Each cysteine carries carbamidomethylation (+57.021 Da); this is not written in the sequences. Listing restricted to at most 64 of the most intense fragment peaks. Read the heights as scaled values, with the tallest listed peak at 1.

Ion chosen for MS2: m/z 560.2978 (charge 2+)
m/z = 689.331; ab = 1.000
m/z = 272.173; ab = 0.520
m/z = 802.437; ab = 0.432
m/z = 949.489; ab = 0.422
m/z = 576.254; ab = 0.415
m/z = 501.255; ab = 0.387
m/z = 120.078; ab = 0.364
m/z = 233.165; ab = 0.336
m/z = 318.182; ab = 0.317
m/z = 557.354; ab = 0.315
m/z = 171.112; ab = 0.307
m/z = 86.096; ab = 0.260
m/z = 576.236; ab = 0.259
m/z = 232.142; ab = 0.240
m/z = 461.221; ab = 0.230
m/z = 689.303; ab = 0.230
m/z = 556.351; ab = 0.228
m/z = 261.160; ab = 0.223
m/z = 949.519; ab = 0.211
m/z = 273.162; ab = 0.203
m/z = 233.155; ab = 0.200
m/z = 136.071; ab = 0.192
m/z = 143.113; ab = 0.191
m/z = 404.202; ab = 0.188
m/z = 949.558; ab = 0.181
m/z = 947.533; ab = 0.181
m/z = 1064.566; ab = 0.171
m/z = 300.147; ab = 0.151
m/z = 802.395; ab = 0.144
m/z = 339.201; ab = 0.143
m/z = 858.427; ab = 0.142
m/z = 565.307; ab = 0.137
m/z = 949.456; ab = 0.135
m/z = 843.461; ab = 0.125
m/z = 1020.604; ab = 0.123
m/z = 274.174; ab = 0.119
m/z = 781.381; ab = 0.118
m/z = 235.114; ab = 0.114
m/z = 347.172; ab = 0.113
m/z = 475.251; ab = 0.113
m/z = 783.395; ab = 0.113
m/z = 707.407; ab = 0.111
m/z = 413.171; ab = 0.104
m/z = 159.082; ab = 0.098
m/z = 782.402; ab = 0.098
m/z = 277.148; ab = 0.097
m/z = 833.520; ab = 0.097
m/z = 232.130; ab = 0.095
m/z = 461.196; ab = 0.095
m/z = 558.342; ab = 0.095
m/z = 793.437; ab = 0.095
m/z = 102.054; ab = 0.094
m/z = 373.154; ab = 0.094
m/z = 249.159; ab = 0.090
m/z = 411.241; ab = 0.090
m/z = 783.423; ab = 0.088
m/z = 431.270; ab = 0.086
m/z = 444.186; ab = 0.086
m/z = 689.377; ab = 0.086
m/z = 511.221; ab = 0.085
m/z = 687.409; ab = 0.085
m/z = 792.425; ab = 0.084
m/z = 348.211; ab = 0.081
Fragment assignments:
232.142	y2+
347.172	y3+
461.221	y4+
576.236	y5+
689.331	y6+
802.395	y7+
949.489	y8+
475.251	y8++
171.112	b2+
318.182	b3+
431.270	b4+
444.186	y4-NH3+
86.096	imm(L/I)
120.078	imm(F)
Peptide: AVFILDNDGR
Match probability: 99%
Chemical formula: C49H78N14O16; Calculated mass: 1118.5720 Da; Precursor error: +8.1 ppm; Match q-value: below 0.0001; Protein's organism: Homo sapiens; Precursor neutral mass: 1118.581 Da; Order not shown by the fragments: A1-V2, G9-R10

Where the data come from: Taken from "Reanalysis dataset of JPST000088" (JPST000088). Taxonomy: Homo sapiens. The proteins underwent trypsin digestion. MS instrument: TripleTOF 5600.